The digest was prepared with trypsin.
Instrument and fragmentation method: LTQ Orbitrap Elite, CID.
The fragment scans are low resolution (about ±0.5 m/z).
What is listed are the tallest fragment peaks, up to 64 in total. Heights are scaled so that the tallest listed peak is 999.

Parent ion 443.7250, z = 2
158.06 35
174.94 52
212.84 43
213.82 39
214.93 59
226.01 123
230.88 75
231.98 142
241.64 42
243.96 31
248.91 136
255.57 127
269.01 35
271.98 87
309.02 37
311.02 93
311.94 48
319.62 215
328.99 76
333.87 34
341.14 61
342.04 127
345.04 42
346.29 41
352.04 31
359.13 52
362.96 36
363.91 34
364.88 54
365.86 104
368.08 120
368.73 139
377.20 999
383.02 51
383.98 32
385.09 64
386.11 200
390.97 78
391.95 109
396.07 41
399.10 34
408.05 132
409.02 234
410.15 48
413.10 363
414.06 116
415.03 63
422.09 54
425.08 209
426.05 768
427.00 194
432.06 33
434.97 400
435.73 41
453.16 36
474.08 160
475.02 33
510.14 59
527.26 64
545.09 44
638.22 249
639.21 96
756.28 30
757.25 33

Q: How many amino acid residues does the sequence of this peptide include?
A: Number of residues: 8.

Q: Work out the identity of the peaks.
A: 158.06 a_2+, 248.91 y_2+, 255.57 b_5++, 319.62 b_6++, 342.04 b_3+, 359.13 y_3-H2O+, 377.20 b_7++ or y_3+, 385.09 a_4+, 396.07 b_4-NH3+, 408.05 y_7++, 413.10 b_4+, 414.06 b_4+ isotope, 434.97 parent-H2O++, 474.08 y_4+, 475.02 y_4+ isotope, 510.14 b_5+, 545.09 y_5+, 638.22 b_6+, 639.21 b_6+ isotope

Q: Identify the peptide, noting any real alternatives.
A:
1. ANRAPKDD (prob. 99%)

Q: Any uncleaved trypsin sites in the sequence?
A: Missed cleavages: 2; C-terminal to R3 and K6.